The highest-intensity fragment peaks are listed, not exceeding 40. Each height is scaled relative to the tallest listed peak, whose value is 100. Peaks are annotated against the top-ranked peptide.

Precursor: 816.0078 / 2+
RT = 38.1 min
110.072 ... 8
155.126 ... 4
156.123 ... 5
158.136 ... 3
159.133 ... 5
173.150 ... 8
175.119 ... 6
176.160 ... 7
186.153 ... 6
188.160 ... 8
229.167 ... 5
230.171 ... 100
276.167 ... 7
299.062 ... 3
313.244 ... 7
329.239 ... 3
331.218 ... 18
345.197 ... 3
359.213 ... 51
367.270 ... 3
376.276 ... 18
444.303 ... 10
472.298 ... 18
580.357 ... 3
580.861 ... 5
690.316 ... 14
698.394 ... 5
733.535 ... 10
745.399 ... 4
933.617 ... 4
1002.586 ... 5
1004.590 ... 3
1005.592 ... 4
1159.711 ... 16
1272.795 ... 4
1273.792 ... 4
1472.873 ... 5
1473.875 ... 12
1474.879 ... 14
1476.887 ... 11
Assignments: [(376.28, "y1 +K(tmt)"), (733.54, "y2 +K(tmt)"), (933.62, "y4 +AE"), (1159.71, "y6 +PE"), (580.36, "y6++"), (1272.80, "y7 +L"), (359.21, "b1 +(tmt)-E"), (472.30, "b2 +L"), (698.39, "b4 +PE"), (331.22, "a1"), (444.30, "a2"), (230.17, "intact tag"), (1273.79, "y7 iso1")]
Likeliest peptide: (tmt)-ELPEAEK(tmt)K(tmt)
Posterior probability: 99%
Alternatives: nothing close
Modified residues: a TMT 6/10/11-plex tag on the N-terminus, a TMT 6/10/11-plex tag on K7 and a TMT 6/10/11-plex tag on K8
Elemental formula: C65[13C]12H130N13[15N]3O21
Calculated monoisotopic mass: 1629.9910 Da
Explained intensity: 61%
Backbone bonds with an ion: 5 of 7
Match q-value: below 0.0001
Species: Mus musculus
Observed mass: 1630.001 Da
Residues the ladder does not order: P3-E4, A5-E6

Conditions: Biological source: Mus musculus. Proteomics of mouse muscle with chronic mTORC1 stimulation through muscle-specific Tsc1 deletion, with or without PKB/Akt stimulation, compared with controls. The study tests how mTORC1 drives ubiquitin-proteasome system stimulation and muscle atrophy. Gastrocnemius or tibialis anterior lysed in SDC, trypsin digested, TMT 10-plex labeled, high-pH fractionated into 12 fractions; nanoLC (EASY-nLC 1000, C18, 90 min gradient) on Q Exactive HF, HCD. Sample conditions: material: skeletal muscle. The protease here was trypsin. The peptides were measured on Q Exactive HF.